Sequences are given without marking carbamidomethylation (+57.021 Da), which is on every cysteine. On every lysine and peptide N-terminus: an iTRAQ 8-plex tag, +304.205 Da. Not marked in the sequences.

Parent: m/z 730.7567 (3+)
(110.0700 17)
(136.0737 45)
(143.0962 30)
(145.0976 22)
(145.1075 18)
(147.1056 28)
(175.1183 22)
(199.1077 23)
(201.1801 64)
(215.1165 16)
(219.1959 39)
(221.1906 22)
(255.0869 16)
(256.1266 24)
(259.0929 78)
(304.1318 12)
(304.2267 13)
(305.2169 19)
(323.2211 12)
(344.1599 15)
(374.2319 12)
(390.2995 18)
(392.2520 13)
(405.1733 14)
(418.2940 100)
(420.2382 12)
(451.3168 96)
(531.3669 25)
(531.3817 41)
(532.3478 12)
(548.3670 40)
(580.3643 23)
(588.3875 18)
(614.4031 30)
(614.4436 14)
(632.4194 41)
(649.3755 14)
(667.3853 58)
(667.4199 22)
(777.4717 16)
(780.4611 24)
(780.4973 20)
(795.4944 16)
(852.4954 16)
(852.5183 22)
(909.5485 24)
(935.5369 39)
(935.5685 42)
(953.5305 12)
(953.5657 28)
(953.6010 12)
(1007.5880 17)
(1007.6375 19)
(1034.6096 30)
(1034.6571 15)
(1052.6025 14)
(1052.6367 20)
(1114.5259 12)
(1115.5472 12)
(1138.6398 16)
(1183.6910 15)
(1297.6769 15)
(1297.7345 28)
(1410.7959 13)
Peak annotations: 451.32 y1 +K | 580.36 y2 +E | 667.39 y3 +S | 1007.59 y7 | 1138.64 y8 +M | 418.29 b1 +L | 531.38 b2 +I | 632.42 b3 +T | 795.49 b4 +Y | 852.52 b5 +G | 953.57 b6 +T | 1052.64 b7 +V | 1183.69 b8 +M | 1297.73 b10 +GG | 1410.80 b11 +L | 649.38 y3-H2O | 777.47 b4-H2O | 935.54 b6-H2O | 1034.61 b7-H2O | 390.30 a1 | 136.07 immonium Y
First choice: LITYGTVMGGLLSEK (0.99)
Modified residues: only the fixed ones
Formula: C85[13C]14H168N22[15N]2O28S
Theoretical neutral mass: 2189.2591 Da
Cleavages seen: 13 of 14
Measured neutral mass: 2189.248 Da
Order not shown by the fragments: none

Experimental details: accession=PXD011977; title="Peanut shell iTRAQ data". Sample from Arachis hypogaea. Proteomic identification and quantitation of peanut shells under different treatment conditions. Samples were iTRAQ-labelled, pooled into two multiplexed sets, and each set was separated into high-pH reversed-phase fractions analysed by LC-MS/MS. Proteins were subjected to digestion with trypsin. Instrument used: TripleTOF 5600.